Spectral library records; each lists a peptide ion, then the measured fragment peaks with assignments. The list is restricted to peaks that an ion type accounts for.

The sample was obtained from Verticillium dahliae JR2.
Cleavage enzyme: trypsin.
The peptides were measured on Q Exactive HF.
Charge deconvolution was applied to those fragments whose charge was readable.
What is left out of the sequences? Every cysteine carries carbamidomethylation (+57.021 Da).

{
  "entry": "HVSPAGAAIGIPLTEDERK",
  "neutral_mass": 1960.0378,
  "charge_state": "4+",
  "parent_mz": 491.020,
  "peakList": [[147.113, 26, "y1"], [200.103, 4, "int. AGA"], [209.140, 16, "a2"], [226.119, 5, "int. PAG"], [237.134, 21, "b2"], [242.149, 21, "int. AIG"], [306.154, 4, "b3-H2O"], [312.192, 5, "int. PLT"], [313.152, 6, "int. SPAG"], [324.166, 18, "b3"], [432.255, 20, "y3"], [549.280, 37, "b6"], [620.313, 35, "b7"], [676.326, 5, "y5"], [691.354, 31, "b8"], [777.372, 50, "y6"], [890.458, 13, "y7"], [987.511, 100, "y8"]]
}
Confidence: strong